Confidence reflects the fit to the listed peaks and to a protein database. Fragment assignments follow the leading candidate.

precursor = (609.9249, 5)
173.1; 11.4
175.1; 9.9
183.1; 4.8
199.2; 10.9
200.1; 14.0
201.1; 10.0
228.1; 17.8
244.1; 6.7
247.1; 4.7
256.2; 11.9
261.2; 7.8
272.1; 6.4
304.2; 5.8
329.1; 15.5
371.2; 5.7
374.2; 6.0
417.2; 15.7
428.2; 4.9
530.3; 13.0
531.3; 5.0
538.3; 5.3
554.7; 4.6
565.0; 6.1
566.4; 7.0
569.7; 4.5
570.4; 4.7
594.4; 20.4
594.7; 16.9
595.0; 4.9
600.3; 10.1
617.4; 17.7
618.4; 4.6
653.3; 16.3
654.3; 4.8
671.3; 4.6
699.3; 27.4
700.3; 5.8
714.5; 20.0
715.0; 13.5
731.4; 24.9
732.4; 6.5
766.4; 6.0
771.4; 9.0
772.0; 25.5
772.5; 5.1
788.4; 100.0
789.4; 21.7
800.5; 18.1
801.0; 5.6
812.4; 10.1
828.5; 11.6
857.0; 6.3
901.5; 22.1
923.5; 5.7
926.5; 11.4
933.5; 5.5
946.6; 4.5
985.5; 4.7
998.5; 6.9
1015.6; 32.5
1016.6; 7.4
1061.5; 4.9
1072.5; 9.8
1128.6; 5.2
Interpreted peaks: -
Best candidate: no reliable match

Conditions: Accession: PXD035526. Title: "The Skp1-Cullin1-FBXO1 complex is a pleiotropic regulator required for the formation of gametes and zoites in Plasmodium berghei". The sample originates from Plasmodium berghei anka. Experimental condition: strain: ANKA; extract: anti-HA co-immunoprecipitation. Fragment tolerance: 0.5 m/z.